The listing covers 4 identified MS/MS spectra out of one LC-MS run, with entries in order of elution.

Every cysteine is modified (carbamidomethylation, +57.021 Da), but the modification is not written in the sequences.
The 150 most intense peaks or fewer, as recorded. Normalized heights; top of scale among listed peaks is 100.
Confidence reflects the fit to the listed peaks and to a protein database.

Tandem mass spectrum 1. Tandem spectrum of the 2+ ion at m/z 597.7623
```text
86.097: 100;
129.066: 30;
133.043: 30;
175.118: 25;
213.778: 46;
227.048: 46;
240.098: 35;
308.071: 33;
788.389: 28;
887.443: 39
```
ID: CM(ox)VQEVAEGR
How sure: 0.90
Explained intensity: 38%
Observed mass: 1193.510 Da
Annotation: 175.118 y1, 788.389 y7, 887.443 y8, 308.071 b2, 133.043 a1

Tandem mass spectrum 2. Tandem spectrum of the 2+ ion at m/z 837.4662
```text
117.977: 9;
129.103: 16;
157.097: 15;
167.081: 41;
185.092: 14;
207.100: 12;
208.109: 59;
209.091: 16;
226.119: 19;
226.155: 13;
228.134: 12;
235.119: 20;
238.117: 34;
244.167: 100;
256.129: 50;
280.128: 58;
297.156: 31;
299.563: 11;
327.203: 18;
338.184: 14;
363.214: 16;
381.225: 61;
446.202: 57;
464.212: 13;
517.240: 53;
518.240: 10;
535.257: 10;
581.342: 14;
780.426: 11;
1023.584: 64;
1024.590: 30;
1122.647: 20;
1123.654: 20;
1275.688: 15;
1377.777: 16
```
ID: QPAPSAVSEILTVHPK
How sure: 0.90
Explained intensity: 80%
Observed mass: 1672.918 Da
Annotation: 244.167 y2, 381.225 y3, 581.342 y5, 1023.584 y9, 1122.647 y10, 1377.777 y13, 226.119 b2, 297.156 b3, 129.103 y1-H2O, 226.155 y2-H2O, 363.214 y3-H2O, 208.109 b2-H2O, 209.091 b2-NH3, 280.128 b3-NH3, 464.212 b5-NH3, 535.257 b6-NH3, 1275.688 b13-H2O, 157.097 internal-PS-CO, 167.081 internal-PS-H2O, 185.092 internal-PS, 235.119 internal-HP, 238.117 internal-APS-H2O, 256.129 internal-APS, 338.184 internal-TVH, 1024.590 y9 isotope, 1123.654 y10 isotope

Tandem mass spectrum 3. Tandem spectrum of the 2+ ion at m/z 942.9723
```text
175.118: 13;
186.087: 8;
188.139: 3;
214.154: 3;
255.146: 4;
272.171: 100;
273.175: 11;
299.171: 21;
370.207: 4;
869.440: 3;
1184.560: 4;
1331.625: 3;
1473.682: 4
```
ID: IGQIAAFEADGSLQPDPR
How sure: 0.90
Explained intensity: 97%
Observed mass: 1883.930 Da
Annotation: 175.118 y1, 272.171 y2, 869.440 y8, 1184.560 y11, 1331.625 y12, 1473.682 y14, 299.171 b3, 255.146 y2-NH3, 186.087 internal-GQ, 370.207 internal-GQIA, 273.175 y2 isotope

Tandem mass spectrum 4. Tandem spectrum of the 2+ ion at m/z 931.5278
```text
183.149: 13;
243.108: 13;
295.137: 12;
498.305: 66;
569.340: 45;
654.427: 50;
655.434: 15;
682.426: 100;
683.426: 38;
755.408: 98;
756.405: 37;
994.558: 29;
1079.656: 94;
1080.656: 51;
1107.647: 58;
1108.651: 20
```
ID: RLLDAIPGASIPLGGGAGGGL
How sure: 0.90
Explained intensity: 97%
Observed mass: 1861.041 Da
Annotation: 755.408 y10, 498.305 b4, 569.340 b5, 682.426 b6, 994.558 b10, 1107.647 b11, 654.427 a6, 1079.656 a11, 243.108 internal-GGGA, 655.434 a6 isotope, 683.426 b6 isotope, 756.405 y10 isotope, 1080.656 a11 isotope, 1108.651 b11 isotope

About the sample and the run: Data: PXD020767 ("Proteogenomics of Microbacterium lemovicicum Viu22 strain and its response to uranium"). The specimen is from Microbacterium sp. LEw-1055. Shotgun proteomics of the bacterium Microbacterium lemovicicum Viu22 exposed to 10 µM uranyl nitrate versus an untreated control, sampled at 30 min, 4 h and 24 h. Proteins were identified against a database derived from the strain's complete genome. Recorded for this sample: strain: Viu22. Digest: trypsin. Analysis was carried out on Q Exactive HF.